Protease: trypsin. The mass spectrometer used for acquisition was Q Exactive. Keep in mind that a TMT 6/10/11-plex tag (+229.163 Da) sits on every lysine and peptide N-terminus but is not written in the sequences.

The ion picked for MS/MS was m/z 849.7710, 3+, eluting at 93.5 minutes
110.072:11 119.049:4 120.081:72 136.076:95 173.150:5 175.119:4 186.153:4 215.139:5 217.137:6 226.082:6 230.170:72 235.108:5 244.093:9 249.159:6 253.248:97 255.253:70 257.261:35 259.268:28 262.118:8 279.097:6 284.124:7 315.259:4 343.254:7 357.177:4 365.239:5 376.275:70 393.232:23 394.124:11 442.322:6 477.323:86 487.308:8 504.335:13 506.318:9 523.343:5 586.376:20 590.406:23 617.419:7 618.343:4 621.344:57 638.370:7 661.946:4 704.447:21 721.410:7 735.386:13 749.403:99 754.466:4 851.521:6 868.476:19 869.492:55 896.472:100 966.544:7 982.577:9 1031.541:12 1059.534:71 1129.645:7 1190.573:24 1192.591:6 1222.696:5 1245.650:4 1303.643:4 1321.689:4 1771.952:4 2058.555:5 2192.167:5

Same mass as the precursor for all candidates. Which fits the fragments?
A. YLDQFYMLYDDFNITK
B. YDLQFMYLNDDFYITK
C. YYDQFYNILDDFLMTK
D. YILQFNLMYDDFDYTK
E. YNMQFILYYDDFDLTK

Best fit: A
Ion types: b and y; matched: 13 for A, 9 for B, 3 for C, 4 for D and 4 for E.

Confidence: 0.99
Annotated peaks: 120.081 [imm. F], 136.076 [imm. Y], 215.139 [int. IT], 230.170 [whole tag], 244.093 [int. DQ], 262.118 [int. FN], 279.097 [int. YD], 357.177 [int. LDQ], 365.239 [a1], 376.275 [y1], 393.232 [b1], 394.124 [int. YDD], 477.323 [y2], 506.318 [b2], 590.406 [y3], 621.344 [b3], 704.447 [y4], 721.410 [a4], 749.403 [b4], 851.521 [y5], 868.476 [a5], 896.472 [b5], 966.544 [y6], 1031.541 [a6], 1059.534 [b6], 1190.573 [b7]